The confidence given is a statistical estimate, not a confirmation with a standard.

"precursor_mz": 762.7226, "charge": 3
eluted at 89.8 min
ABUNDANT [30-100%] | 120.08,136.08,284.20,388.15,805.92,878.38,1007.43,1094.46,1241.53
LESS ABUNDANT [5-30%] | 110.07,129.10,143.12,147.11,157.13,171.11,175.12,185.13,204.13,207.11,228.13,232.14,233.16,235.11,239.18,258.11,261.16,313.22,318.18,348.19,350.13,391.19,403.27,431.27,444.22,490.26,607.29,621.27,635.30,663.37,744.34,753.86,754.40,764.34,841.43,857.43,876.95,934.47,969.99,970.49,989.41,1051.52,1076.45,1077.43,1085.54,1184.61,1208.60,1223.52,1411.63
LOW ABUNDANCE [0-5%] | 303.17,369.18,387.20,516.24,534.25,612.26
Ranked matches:
1. ALYADAAP[Oxidation]GDKNLLLHYPDGR, 0.70
2. none of these, 0.30
Precursor neutral mass: 2285.146 Da
Ion assignments: 175.12: y(1), 232.14: y(2), 444.22: y(4), 607.29: y(5), 744.34: y(6), 857.43: y(7), 663.37: y(11)(2+), 805.92: y(14)(2+), 841.43: y(15)(2+), 876.95: y(16)(2+), 934.47: y(17)(2+), 969.99: y(18)(2+), 1051.52: y(19)(2+), 185.13: b(2), 348.19: b(3), 534.25: b(5), 516.24: b(5)-H2O, 157.13: a(2), 258.11: internal-ADA, 350.13: internal-YAD, 110.07: immonium H, 136.08: immonium Y, 970.49: y(18)(2+)+i

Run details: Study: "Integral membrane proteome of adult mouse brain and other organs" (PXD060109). The sample comes from Mus musculus. Experimental condition: genotype: wild type; material: skeletal muscle; extract: integral membrane fraction (carbonate-extracted); time: adult. The digest was prepared with trypsin.